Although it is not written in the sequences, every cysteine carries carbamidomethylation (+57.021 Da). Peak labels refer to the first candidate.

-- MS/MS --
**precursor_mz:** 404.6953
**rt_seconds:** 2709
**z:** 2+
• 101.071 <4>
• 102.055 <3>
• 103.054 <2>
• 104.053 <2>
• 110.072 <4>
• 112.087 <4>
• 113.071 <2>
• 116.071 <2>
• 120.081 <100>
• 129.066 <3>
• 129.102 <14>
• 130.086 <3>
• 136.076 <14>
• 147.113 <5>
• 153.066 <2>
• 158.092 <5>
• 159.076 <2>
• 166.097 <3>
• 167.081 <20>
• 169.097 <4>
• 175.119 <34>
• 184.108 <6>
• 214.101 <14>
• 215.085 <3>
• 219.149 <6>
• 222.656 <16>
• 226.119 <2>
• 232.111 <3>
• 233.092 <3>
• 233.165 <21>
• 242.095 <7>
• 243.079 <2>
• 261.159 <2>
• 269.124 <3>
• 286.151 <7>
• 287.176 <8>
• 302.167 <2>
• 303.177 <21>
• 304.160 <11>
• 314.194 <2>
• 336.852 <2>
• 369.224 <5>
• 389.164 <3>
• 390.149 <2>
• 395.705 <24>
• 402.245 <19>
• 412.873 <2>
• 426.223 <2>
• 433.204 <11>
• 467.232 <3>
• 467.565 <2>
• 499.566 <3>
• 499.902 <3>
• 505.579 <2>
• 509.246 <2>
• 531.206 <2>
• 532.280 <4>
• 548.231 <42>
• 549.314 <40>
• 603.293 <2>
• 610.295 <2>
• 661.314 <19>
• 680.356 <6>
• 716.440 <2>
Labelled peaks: 120.081: imm. F | 129.102: y1-H2O | 130.086: y1-NH3 | 147.113: y1 | 232.111: y4²⁺ | 261.159: y2 | 433.204: b4 | 548.231: b5 | 661.314: y6
Best candidate: FPTSDNK
Estimated probability: 90%
Formula: C35H53N9O13
Calculated mass: 807.3763 Da
Mass error: -0.3 ppm
Bonds covered: 5 of 6
Source protein: Type II inositol 3,4-bisphosphate 4-phosphatase (Inpp4b, Q6P1Y8)
Taxon: Mus musculus

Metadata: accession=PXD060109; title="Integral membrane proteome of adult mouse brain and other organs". In terms of species, the sample is from Mus musculus. Sample details: genotype: wild type; material: forebrain; extract: integral membrane fraction (carbonate-extracted); time: adult. Digestion protease: trypsin.